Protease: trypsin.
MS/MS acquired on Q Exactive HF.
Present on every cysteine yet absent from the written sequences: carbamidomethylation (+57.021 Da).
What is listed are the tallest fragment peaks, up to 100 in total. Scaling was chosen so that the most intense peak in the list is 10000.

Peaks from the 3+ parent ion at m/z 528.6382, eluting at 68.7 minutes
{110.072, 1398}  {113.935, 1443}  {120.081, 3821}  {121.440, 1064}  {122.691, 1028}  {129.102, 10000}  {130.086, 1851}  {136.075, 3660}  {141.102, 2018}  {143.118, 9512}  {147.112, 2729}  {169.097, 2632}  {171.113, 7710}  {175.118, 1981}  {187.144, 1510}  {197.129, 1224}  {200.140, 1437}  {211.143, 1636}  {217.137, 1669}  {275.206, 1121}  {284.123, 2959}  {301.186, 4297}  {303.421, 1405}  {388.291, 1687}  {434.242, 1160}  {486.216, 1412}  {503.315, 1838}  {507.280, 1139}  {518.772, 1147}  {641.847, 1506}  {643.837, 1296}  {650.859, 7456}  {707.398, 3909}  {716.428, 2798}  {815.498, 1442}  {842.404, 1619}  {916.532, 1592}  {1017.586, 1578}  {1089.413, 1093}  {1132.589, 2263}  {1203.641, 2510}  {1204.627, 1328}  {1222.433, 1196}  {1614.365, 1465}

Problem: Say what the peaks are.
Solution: 147.11 = y1 +K; 275.21 = y2 +K; 388.29 = y3 +I; 503.32 = y4 +D; 716.43 = y6 +NV; 815.50 = y7 +V; 916.53 = y8 +T; 1017.59 = y9 +T; 1203.64 = y11 +AD; 650.86 = y12++ +P; 434.24 = y12+++; 707.40 = y13++ +L; 171.11 = b2 +AV; 129.10 = y1-H2O; 130.09 = y1-NH3; 641.85 = y12-H2O++; 143.12 = a2; 141.10 = int(PA-CO); 169.10 = int(PA); 211.14 = int(LP); 284.12 = int(PAD); 486.22 = int(PADTT)

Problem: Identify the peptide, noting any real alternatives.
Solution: AVLPADTTVNVDIKK (very high, 99%)